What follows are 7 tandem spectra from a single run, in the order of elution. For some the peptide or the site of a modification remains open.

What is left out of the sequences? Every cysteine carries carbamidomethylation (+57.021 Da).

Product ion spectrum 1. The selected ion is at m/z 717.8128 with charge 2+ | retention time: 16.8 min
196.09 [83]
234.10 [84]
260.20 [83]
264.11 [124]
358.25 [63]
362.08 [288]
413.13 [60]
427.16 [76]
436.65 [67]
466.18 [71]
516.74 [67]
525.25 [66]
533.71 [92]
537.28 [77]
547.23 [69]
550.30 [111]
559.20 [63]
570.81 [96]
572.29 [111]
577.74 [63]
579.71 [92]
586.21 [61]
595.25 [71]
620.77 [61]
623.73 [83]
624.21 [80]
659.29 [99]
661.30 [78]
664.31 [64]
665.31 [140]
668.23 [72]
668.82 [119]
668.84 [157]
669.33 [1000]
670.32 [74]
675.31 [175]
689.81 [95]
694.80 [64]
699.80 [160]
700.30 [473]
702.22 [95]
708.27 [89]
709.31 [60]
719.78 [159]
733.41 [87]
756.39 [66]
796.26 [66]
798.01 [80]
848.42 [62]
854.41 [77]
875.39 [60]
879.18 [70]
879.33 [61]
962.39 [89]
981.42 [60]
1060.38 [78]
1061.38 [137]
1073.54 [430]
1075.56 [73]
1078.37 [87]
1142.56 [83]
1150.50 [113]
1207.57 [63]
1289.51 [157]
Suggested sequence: GHS(ph)PQDTSTSPIK (confidence 0.65)
Fragment assignments: {"y2+": 260.20, "b3-H3PO4+": 264.11, "b3+": 362.08, "b8-H2O++": 436.65, "y10++": 537.28, "b11-NH3++": 579.71, "y11++": 620.77, "precursor-H3PO4++": 668.82, "b6+": 702.22, "precursor-NH3++": 709.31, "y7+": 733.41, "b10-H2O+": 1060.38, "y10+": 1073.54, "b10+": 1078.37, "y11-H3PO4+": 1142.56}

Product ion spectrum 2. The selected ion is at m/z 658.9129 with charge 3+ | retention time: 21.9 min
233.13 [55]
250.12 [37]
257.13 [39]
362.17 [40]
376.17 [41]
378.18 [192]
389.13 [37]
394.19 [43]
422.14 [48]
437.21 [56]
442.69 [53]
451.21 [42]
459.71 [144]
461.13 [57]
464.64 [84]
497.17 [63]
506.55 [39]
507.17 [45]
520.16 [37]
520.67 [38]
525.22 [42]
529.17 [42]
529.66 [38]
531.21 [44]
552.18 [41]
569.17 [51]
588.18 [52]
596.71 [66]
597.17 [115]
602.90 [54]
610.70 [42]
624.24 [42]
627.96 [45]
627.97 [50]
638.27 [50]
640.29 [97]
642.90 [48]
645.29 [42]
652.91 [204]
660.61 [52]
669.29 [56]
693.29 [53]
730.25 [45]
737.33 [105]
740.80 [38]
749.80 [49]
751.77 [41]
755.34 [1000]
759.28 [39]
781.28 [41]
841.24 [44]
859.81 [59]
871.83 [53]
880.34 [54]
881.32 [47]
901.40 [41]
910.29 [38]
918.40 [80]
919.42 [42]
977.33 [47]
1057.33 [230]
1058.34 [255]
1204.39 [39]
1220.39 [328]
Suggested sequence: DTY(ph)HPM(ox)SEYPTYHTH (confidence 0.75)
Fragment assignments: {"y2+": 257.13, "internal-YPT": 362.17, "y3-H2O+": 376.17, "y6++": 378.18, "y3+": 394.19, "y7++": 459.71, "b8-H2O++": 520.16, "b8++": 529.17, "a4+": 569.17, "b4+": 597.17, "b9++": 610.70, "y5-H2O+": 640.29, "precursor-H2O+++": 652.91, "y6-H2O+": 737.33, "y6+": 755.34, "b13++": 859.81, "y7+": 918.40, "b8+": 1057.33, "b8+ isotope": 1058.34, "b9+": 1220.39}

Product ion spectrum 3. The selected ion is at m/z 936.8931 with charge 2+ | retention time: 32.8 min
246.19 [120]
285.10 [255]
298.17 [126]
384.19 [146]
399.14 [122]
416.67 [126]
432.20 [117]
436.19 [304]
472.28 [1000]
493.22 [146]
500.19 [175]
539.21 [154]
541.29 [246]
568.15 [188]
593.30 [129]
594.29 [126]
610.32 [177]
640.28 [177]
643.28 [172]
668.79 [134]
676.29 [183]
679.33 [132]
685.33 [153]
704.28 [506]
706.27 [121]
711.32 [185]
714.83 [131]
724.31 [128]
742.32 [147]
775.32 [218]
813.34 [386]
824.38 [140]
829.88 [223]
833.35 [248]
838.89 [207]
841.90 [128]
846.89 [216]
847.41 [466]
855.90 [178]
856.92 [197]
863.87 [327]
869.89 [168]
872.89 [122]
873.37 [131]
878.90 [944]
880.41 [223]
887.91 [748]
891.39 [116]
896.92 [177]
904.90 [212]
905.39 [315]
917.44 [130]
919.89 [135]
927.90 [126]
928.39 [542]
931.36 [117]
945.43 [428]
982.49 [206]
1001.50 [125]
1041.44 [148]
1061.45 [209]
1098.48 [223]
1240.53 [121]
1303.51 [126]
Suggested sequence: M(ox)HGGTGFAGIDSSS(ph)PEVK (confidence 0.90) or M(ox)HGGTGFAGIDS(ph)SSPEVK (confidence 0.05)
Positional isomers that this scan does not fully resolve.
Fragment assignments (best match): {"b2+": 285.10, "b4+": 399.14, "b9++": 416.67, "b5-CH4SO+": 436.19, "y4+": 472.28, "b6-CH4SO+": 493.22, "b5+": 500.19, "b6-H2O+": 539.21, "y5-H3PO4+": 541.29, "b7-CH4SO+": 640.28, "a7+": 676.29, "b7+": 704.28, "b8-CH4SO+": 711.32, "b8+": 775.32, "y7+": 813.34, "precursor-H3PO4++": 887.91, "precursor-CH4SO++": 904.90, "precursor-H2O++": 927.90, "precursor-NH3++": 928.39, "b10+": 945.43, "y9+": 1041.44, "y10+": 1098.48}

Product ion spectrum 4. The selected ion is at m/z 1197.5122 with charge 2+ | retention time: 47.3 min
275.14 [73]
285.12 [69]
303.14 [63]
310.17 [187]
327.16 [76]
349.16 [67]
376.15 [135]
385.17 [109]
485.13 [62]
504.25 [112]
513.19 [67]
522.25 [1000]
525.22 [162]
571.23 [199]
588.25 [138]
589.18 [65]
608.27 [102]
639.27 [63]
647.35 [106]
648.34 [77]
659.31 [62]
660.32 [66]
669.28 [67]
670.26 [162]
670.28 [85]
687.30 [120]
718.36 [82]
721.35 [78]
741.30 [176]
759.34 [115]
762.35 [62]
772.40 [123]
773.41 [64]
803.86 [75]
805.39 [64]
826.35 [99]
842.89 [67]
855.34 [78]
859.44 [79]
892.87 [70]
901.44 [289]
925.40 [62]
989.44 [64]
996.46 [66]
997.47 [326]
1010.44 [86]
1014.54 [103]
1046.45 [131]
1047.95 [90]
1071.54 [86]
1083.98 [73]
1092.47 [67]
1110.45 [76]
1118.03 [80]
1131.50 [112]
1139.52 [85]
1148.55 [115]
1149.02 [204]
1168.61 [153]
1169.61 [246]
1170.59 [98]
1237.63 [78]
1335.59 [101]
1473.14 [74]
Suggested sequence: SNTPSAEADWS(ph)PGLELHPDYK (confidence 0.99)
Fragment assignments: {"b3-H2O+": 285.12, "b3+": 303.14, "y2+": 310.17, "internal-PDY": 376.15, "internal-PSAE": 385.17, "y4-H2O+": 504.25, "y4+": 522.25, "internal-PSAEAD": 571.23, "y5+": 659.31, "b7-H2O+": 669.28, "b7-NH3+": 670.26, "b7+": 687.30, "b8-NH3+": 741.30, "y6+": 772.40, "y14-H3PO4++": 805.39, "b9-H2O+": 855.34, "y7+": 901.44, "y18-H3PO4++": 997.47, "y8+": 1014.54, "y18++": 1046.45, "y9+": 1071.54, "precursor-H3PO4++": 1148.55, "y10+": 1168.61, "y11-H3PO4+": 1237.63, "y11+": 1335.59}

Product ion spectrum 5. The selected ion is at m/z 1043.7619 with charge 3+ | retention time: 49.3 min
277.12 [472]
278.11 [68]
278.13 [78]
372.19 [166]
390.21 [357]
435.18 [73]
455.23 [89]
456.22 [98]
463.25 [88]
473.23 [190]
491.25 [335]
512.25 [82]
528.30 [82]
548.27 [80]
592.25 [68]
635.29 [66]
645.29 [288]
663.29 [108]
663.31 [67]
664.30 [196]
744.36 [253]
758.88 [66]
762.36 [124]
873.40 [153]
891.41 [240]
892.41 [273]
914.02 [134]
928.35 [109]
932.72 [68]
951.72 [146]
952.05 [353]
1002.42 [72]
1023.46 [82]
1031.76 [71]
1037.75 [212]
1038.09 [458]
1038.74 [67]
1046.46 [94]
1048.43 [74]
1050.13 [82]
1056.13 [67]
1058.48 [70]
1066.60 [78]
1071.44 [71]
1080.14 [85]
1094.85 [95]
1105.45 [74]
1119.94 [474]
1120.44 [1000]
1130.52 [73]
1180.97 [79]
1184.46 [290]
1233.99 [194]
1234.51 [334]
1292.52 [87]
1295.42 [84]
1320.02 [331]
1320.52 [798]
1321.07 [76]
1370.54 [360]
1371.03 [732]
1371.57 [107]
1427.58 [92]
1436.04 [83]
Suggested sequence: EFITGDVEPTDAESEWHS(ph)ENEEEEKL (confidence 0.55) or EFITGDVEPTDAES(ph)EWHSENEEEEKL (confidence 0.30) or EFITGDVEPT(ph)DAESEWHSENEEEEKL (confidence 0.05)
Positional isomers that this scan does not fully resolve.
Fragment assignments (best match): {"b2+": 277.12, "b3-H2O+": 372.19, "b3+": 390.21, "a4+": 463.25, "b4-H2O+": 473.23, "b4+": 491.25, "b5+": 548.27, "b6-H2O+": 645.29, "b7-H2O+": 744.36, "b7+": 762.36, "b8-H2O+": 873.40, "b8+": 891.41, "y24+++": 951.72, "y24+++ isotope": 952.05, "y8-NH3+": 1002.42, "precursor-H2O+++": 1037.75, "precursor-NH3+++": 1038.09, "b19-H3PO4++": 1071.44, "y18++": 1119.94, "b19++": 1120.44, "y19++": 1184.46, "y20++": 1233.99, "y22++": 1320.02, "y22++ isotope": 1320.52, "y23++": 1370.54, "b23++": 1371.03}

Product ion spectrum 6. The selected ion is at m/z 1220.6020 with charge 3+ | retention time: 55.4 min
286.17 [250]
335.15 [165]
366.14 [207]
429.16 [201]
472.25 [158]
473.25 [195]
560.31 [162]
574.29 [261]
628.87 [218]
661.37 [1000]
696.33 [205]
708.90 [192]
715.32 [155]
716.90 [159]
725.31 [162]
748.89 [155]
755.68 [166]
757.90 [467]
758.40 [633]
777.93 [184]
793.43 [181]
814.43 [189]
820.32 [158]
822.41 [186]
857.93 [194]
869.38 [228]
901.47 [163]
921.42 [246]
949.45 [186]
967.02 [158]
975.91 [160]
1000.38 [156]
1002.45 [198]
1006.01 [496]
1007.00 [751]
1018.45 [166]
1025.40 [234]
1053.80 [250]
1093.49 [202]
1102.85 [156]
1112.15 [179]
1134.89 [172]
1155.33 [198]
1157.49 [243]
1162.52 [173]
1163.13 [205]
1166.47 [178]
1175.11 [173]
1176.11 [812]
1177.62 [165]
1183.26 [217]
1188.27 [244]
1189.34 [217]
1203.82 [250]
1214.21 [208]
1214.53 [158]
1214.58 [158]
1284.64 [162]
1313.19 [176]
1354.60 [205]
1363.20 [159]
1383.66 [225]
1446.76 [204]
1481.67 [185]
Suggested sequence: ASVVDQDSFSGFAPLQPQAAEPPPRPKT(ph)PEIFR (confidence 0.90)
Fragment assignments: {"b5+": 472.25, "y5+": 661.37, "y12-H3PO4++": 708.90, "b7+": 715.32, "y12-H2O++": 748.89, "y12++": 757.90, "y12++ isotope": 758.40, "y13++": 822.41, "y14++": 857.93, "y17++": 1006.01, "b10-H2O+": 1018.45, "b11+": 1093.49, "y30+++": 1134.89, "y20++": 1175.11, "precursor-H2O+++": 1214.58}

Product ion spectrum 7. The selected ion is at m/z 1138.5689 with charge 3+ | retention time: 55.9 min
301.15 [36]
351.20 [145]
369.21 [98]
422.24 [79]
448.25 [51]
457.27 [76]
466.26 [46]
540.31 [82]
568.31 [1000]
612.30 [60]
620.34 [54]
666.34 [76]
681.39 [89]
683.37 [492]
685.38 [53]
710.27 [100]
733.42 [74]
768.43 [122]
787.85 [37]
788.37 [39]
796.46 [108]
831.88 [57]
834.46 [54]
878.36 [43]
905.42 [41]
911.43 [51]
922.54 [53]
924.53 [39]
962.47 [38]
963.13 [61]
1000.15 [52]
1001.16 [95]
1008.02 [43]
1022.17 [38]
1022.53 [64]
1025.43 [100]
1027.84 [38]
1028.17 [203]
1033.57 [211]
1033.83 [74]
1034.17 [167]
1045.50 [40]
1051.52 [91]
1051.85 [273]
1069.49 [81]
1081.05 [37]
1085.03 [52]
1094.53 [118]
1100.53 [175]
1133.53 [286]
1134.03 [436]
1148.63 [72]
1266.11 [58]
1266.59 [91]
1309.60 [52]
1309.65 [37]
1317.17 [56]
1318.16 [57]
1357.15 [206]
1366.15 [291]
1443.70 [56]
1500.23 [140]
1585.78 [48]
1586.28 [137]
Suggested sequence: S(ph)PASSSLPAFLPTTHSPPGPQQPPASLPGLTAQP (confidence 0.40) or SPASS(ph)SLPAFLPTTHSPPGPQQPPASLPGLTAQP (confidence 0.20) or SPASSS(ph)LPAFLPTTHSPPGPQQPPASLPGLTAQP (confidence 0.15) or SPAS(ph)SSLPAFLPTTHSPPGPQQPPASLPGLTAQP (confidence 0.10)
Positional isomers that this scan does not fully resolve.
Fragment assignments (best match): {"internal-SLPA": 369.21, "y6-H2O+": 568.31, "b7-H3PO4+": 612.30, "y7-NH3+": 666.34, "y7+": 683.37, "b7+": 710.27, "b15++": 787.85, "y8+": 796.46, "b9+": 878.36, "b10+": 1025.43, "y11-H2O+": 1033.57, "b21++": 1069.49, "y22-H2O++": 1081.05, "b22++": 1133.53, "b22++ isotope": 1134.03, "y12+": 1148.63, "b25++": 1266.11, "b26++": 1309.60, "b27-H3PO4++": 1317.17, "b27-H2O++": 1357.15, "b27++": 1366.15, "b32++": 1585.78, "b32++ isotope": 1586.28}

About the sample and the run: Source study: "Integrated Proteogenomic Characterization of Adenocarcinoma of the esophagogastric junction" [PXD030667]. Sample organism: Homo sapiens. Proteolysis was carried out with trypsin. Spectrometer: autoflex.